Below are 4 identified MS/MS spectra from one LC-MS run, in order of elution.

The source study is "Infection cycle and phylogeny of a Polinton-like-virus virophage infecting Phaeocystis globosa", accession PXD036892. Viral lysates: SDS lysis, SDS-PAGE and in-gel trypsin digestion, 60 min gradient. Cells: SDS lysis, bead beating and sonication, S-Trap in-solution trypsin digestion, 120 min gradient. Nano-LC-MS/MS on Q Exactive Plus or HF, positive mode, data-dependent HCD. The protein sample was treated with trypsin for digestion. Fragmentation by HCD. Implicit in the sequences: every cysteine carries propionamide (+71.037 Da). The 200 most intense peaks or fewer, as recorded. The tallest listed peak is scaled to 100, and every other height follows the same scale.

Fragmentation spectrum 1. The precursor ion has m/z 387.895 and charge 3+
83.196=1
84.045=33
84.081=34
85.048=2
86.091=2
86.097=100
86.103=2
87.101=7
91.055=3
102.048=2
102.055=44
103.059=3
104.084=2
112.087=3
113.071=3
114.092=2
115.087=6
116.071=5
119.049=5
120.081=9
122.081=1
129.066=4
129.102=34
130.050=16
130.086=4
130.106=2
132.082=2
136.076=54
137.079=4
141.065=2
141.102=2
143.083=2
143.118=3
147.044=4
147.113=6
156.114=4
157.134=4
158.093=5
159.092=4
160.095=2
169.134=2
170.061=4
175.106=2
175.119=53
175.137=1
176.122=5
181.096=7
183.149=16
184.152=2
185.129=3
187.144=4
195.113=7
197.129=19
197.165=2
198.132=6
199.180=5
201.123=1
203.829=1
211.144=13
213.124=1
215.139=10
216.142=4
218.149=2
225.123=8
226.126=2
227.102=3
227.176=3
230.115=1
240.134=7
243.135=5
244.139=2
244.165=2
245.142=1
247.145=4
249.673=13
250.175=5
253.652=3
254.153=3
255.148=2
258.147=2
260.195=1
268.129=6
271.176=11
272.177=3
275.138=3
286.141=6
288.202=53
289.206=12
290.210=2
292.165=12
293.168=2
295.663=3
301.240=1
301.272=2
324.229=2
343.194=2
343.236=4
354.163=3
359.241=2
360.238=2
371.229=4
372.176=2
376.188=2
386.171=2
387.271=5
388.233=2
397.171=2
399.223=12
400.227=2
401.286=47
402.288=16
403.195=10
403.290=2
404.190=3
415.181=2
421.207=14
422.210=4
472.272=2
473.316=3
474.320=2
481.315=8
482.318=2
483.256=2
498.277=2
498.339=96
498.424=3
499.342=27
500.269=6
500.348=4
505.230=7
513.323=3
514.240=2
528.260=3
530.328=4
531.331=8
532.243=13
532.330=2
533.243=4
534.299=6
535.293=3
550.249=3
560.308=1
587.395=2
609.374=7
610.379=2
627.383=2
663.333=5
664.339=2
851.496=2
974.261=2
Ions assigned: 175.119 -> y1 +R, 288.202 -> y2 +L, 401.286 -> y3 +L, 498.339 -> y4 +P, 249.673 -> y4²⁺, 627.383 -> y5 +E, 292.165 -> b2 +YK, 421.207 -> b3 +E, 663.333 -> b5 +LE, 158.093 -> y1-NH3, 271.176 -> y2-NH3, 481.315 -> y4-NH3, 609.374 -> y5-H2O, 851.496 -> y7-H2O, 275.138 -> b2-NH3, 403.195 -> b3-H2O, 183.149 -> PL-CO internal, 199.180 -> LL-CO internal, 211.144 -> PL internal, 215.139 -> EL-CO internal, 225.123 -> EL-H2O internal, 227.102 -> EP internal, 227.176 -> LL internal, 240.134 -> KE-H2O internal, 243.135 -> EL internal, 258.147 -> KE internal, 324.229 -> PLL internal, 354.163 -> ELE-H2O internal, 371.229 -> KEL internal, 372.176 -> ELE internal, 500.269 -> KELE internal, 84.045 -> Imm-E-H2O, 84.081 -> Imm-K-NH3, 86.097 -> Imm-L/I, 102.055 -> Imm-E, 112.087 -> Imm-R-NH3, 136.076 -> Imm-Y, 85.048 -> Imm-E-H2O+i, 87.101 -> Imm-L/I+i, 103.059 -> Imm-E+i, 137.079 -> Imm-Y+i, 176.122 -> y1+i, 184.152 -> PL-CO internal+i, 226.126 -> EL-H2O internal+i, 244.139 -> EL internal+i, 250.175 -> y4²⁺+i, 272.177 -> y2-NH3+i, 289.206 -> y2+i, 290.210 -> y2+2i, 293.168 -> b2+i, 402.288 -> y3+i, 403.290 -> y3+2i, 422.210 -> b3+i, 482.318 -> y4-NH3+i, 499.342 -> y4+i, 500.348 -> y4+2i, 610.379 -> y5-H2O+i, 664.339 -> b5+i
Call: YKELEPLLR picked at isotope +1 (99%)
Chemical formula: C54H89N13O15; Source protein: Uncharacterized protein (PANT1444_LOCUS4336, A0A7S0E676); Measured neutral mass: 1160.663 Da (M+1 peak); Residues whose order the peaks leave open: Y1-K2

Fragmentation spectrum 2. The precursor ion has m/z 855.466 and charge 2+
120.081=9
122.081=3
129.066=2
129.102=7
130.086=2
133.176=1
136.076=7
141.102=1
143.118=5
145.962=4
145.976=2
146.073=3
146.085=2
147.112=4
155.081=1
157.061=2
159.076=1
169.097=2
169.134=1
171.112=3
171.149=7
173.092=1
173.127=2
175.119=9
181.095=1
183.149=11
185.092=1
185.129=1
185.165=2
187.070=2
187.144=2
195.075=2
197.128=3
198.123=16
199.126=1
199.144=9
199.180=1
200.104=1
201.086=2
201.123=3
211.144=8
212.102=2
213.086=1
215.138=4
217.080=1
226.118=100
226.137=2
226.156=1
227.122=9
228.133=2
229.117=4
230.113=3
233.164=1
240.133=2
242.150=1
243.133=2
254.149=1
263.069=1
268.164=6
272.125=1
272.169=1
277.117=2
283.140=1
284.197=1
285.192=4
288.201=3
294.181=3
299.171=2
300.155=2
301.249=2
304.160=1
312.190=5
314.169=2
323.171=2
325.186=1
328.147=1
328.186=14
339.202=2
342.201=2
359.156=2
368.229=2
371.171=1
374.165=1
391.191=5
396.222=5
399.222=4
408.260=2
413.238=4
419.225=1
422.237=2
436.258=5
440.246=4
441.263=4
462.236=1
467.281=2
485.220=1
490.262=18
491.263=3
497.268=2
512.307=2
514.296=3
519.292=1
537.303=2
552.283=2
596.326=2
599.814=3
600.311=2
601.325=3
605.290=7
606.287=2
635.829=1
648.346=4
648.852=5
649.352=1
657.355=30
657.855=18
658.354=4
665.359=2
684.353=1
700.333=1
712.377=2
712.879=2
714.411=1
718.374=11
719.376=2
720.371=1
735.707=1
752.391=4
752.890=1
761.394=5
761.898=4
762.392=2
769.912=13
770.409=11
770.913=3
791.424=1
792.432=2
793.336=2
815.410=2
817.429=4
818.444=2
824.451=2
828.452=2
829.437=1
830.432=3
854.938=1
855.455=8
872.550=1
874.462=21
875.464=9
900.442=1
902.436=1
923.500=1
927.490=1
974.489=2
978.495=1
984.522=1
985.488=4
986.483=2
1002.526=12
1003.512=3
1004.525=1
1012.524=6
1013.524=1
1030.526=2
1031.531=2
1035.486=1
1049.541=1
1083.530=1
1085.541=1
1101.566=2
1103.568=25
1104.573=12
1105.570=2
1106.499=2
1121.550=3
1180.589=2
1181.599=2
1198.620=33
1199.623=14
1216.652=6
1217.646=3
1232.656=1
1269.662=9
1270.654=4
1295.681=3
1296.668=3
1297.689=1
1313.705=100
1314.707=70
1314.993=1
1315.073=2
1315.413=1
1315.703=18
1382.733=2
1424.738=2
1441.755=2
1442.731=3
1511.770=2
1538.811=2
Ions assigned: 175.119 -> y1 +R, 288.201 -> y2 +L, 514.296 -> y4 +PE, 1030.526 -> y8, 1101.566 -> y9 +A, 1198.620 -> y10 +P, 599.814 -> y10²⁺, 1269.662 -> y11 +A, 1382.733 -> y12 +I, 1511.770 -> y13 +E, 199.144 -> b2 +VV, 328.186 -> b3 +E, 512.307 -> b5 +IA, 497.268 -> y4-NH3, 1181.599 -> y10-NH3, 171.149 -> a2, 600.311 -> y10²⁺+i, 1031.531 -> y8+i, 1199.623 -> y10+i, 1270.654 -> y11+i
Call: VVEIAPAW[Dioxidation]NLAPELR (85%)
Chemical formula: C78H124N20O23; Source protein: Pyruvate carboxylase (PANT1444_LOCUS3709, A0A7S0HFK9); Measured neutral mass: 1708.917 Da; Residues whose order the peaks leave open: W8-A11, P12-E13

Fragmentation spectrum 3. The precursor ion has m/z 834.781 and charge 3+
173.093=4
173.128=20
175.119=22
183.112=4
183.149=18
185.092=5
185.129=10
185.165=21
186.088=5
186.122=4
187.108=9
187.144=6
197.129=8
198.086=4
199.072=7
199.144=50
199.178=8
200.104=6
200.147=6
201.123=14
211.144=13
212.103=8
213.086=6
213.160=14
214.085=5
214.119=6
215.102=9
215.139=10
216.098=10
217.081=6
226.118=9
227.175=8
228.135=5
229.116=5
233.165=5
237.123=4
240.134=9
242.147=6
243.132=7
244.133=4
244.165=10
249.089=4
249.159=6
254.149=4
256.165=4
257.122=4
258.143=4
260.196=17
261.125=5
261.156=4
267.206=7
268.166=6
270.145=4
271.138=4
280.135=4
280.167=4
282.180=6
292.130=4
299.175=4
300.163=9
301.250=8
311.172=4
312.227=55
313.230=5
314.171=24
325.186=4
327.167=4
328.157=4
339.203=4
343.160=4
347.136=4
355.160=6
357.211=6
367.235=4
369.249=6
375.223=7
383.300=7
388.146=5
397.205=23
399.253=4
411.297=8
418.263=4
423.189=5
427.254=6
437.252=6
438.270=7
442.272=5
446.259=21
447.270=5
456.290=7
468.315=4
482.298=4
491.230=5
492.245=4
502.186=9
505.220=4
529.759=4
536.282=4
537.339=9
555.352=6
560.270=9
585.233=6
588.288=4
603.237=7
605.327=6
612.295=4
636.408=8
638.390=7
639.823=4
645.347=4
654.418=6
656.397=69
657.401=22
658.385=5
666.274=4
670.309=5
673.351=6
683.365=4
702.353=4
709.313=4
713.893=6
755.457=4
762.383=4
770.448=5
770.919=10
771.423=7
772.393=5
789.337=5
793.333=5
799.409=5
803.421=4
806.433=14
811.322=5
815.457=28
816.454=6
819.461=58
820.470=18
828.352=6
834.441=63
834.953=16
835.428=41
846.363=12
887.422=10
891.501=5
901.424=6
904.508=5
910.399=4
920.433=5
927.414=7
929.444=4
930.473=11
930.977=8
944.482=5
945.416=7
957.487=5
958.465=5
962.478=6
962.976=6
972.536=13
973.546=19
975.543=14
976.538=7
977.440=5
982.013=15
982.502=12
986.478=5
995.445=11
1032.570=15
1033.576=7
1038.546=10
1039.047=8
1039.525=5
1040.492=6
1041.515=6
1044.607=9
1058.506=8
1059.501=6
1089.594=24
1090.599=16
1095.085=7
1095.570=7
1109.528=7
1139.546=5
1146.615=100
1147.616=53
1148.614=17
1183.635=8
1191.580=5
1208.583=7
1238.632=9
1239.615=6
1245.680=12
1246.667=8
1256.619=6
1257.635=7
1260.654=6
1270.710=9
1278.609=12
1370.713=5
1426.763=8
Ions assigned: 260.196 -> y2 +LK, 375.223 -> y3 +D, 446.259 -> y4 +A, 656.397 -> y6 +PI, 819.461 -> y7 +Y, 975.543 -> y9 +GV, 1032.570 -> y10 +G, 1089.594 -> y11 +G, 1146.615 -> y12 +G, 1245.680 -> y13 +V, 199.144 -> b2 +VV, 312.227 -> b3 +L, 411.297 -> b4 +V, 468.315 -> b5 +G, 555.352 -> b6 +S, 654.418 -> b7 +V, 357.211 -> y3-H2O, 638.390 -> y6-H2O, 537.339 -> b6-H2O, 636.408 -> b7-H2O, 1238.632 -> b13-H2O, 1239.615 -> b13-NH3, 383.300 -> a4, 834.441 -> precursor³⁺, 173.128 -> VT-CO internal, 183.112 -> VT-H2O internal, 183.149 -> PI-CO internal, 185.129 -> IA internal, 185.165 -> VL-CO internal, 187.108 -> SV internal, 198.086 -> NT-H2O internal, 201.123 -> VT internal, 211.144 -> PI internal, 213.160 -> VL internal, 214.119 -> VGG internal, 216.098 -> NT internal, 229.116 -> DL internal, 240.134 -> VTG-H2O internal, 258.143 -> VTG internal, 261.125 -> YP internal, 271.138 -> VGGG internal, 282.180 -> PIA internal, 369.249 -> VLVG internal, 388.146 -> TGND internal, 397.205 -> PIAD internal, 200.147 -> b2+i, 313.230 -> b3+i, 657.401 -> y6+i, 820.470 -> y7+i, 976.538 -> y9+i, 1033.576 -> y10+i, 1090.599 -> y11+i, 1147.616 -> y12+i, 1148.614 -> y12+2i
Call: VVLVGSVTGNDNTVGGGGVYPIADLK picked at isotope +1 (98%)
Chemical formula: C110H181N29O37; Measured neutral mass: 2501.321 Da (M+1 peak); Residues whose order the peaks leave open: T8-T13, G18-V19, P21-I22, L25-K26

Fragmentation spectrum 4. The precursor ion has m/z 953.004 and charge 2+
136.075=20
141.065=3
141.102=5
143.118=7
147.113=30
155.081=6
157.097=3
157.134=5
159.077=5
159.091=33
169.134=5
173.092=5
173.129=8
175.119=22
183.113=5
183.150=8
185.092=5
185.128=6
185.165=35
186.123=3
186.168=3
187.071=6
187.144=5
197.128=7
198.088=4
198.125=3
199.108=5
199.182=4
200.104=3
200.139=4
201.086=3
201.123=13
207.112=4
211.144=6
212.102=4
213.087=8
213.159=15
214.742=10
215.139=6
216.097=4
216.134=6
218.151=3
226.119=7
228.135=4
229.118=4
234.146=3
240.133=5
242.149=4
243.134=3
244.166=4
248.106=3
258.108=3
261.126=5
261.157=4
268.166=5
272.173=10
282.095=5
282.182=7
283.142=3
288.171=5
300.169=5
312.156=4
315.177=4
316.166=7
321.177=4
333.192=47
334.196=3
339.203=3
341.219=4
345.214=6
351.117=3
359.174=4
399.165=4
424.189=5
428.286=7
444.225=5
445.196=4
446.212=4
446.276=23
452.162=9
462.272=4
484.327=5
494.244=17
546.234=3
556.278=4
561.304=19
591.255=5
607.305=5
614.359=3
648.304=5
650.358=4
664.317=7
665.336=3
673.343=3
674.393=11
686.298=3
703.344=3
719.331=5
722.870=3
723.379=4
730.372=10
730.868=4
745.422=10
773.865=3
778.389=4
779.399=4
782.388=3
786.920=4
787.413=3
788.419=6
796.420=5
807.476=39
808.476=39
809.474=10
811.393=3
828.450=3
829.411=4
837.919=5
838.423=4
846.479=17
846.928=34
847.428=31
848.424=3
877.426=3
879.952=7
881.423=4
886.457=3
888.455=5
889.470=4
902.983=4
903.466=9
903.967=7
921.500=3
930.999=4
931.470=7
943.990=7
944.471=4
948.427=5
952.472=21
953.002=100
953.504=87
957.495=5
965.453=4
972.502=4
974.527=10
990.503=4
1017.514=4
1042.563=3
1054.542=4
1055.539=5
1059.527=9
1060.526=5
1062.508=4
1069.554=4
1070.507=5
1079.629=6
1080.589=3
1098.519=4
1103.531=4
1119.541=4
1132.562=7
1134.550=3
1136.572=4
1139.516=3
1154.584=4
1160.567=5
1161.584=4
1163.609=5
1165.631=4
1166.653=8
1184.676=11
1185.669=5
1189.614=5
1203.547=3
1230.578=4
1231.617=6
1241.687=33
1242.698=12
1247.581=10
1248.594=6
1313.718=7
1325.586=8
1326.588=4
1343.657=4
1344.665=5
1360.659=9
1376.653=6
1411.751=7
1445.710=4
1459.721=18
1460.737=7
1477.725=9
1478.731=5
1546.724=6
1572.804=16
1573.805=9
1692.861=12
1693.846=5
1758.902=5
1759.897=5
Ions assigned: 147.113 -> y1 +K, 333.192 -> y2 +W, 446.276 -> y3 +L, 561.304 -> y4 +D, 674.393 -> y5 +L, 745.422 -> y6 +A, 846.479 -> y7 +T, 974.527 -> y8 +Q, 1184.676 -> y10 +PL, 1241.687 -> y11 +G, 187.071 -> b2 +DA, 258.108 -> b3 +A, 316.166 -> y2-NH3, 957.495 -> y8-NH3, 1166.653 -> y10-H2O, 159.077 -> a2, 268.166 -> GPL internal, 339.203 -> PLQ internal, 159.091 -> Imm-W, 334.196 -> y2+i, 1185.669 -> y10+i, 1242.698 -> y11+i
Call: DAAKTCGPLQTALDLWK picked at isotope +3 (90%)
Chemical formula: C84H136N22O26S; Measured neutral mass: 1903.993 Da (M+3 peak); Residues whose order the peaks leave open: D1-A2, K4-C6, P8-L9